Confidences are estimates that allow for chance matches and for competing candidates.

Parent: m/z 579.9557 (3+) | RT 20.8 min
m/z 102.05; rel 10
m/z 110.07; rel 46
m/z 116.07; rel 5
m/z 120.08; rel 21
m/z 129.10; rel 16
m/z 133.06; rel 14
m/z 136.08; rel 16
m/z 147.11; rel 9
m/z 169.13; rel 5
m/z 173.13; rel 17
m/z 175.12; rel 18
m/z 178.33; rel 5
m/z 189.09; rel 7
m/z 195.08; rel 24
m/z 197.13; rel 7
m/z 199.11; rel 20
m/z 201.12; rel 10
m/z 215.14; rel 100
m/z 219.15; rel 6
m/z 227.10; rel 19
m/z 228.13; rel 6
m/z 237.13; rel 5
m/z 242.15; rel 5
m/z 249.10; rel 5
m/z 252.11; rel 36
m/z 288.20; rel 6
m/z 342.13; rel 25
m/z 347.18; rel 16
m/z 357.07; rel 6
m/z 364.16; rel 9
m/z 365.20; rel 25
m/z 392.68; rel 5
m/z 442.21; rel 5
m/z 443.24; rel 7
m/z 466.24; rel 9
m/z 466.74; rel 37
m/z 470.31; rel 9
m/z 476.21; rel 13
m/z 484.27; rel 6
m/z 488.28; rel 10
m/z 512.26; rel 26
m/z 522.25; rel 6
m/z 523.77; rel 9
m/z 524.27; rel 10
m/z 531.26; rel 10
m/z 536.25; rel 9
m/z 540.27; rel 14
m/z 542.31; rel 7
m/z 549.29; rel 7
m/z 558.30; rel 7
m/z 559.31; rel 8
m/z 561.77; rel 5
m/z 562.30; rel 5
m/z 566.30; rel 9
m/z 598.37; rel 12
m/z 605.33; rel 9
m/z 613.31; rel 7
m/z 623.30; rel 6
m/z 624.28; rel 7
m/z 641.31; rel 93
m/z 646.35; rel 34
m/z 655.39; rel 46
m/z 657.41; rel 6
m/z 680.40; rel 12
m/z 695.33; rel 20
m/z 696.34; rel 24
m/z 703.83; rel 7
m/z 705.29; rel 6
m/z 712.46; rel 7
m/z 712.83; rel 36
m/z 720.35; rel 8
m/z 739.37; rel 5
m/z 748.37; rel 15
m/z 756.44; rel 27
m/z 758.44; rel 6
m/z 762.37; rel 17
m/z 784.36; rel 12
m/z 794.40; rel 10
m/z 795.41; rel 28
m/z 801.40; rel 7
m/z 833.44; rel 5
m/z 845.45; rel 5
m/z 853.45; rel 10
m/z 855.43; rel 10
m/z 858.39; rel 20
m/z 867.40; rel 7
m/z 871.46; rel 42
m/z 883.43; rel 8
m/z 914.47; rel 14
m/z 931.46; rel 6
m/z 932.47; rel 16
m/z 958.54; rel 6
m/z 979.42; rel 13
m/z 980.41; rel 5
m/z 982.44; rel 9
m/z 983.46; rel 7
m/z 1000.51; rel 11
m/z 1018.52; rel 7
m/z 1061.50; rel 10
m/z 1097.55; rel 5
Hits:
1) HNLFEPEDTGQRVPV 0.99
Precursor mass error: -1.7 ppm
Intensity explained: 52%
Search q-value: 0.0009
Protein match: Kallikrein-2 (KLK2, P20151)
Species: Homo sapiens
Observed mass: 1736.845 Da
Peptide ends: one end was not made by the enzyme
Residues whose order the peaks leave open: H1-N2, P14-V15
Fragment matches: Imm-E at 102.05 | Imm-H at 110.07 | Imm-F at 120.08 | y2-H2O at 197.13 | int(EP-CO) at 199.11 | y2 at 215.14 | int(EP) at 227.10 | int(NL) at 228.13 | b2 at 252.11 | int(PED) at 342.13 | b3-H2O at 347.18 | b3 at 365.20 | int(TGQR) at 443.24 | y4 at 470.31 | a4 at 484.27 | b4 at 512.26 | y10-H2O²⁺ at 540.27 | y10²⁺ at 549.29 | y5 at 598.37 | a5 at 613.31 | b5-H2O at 623.30 | b5-NH3 at 624.28 | b5 at 641.31 | y6 at 655.39 | b12-H2O²⁺ at 703.83 | b12²⁺ at 712.83 | b6-H2O at 720.35 | y7 at 756.44 | b13²⁺ at 762.37 | y8-H2O at 853.45 | b7 at 867.40 | y8 at 871.46 | b8 at 982.44 | y9 at 1000.51 | y10 at 1097.55

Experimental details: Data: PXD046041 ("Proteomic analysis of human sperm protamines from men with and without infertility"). Material from Homo sapiens was analysed. Hypotonic sperm lysis, reduction/alkylation, HCl acid extraction and TCA precipitation of protamines; SDS-PAGE protamine 1/2 bands digested with trypsin, chymotrypsin or elastase; nanoLC C18 30 min gradient, Orbitrap Fusion Lumos data-dependent MS/MS. The sample was digested using trypsin. Analysis was carried out on Orbitrap Fusion Lumos.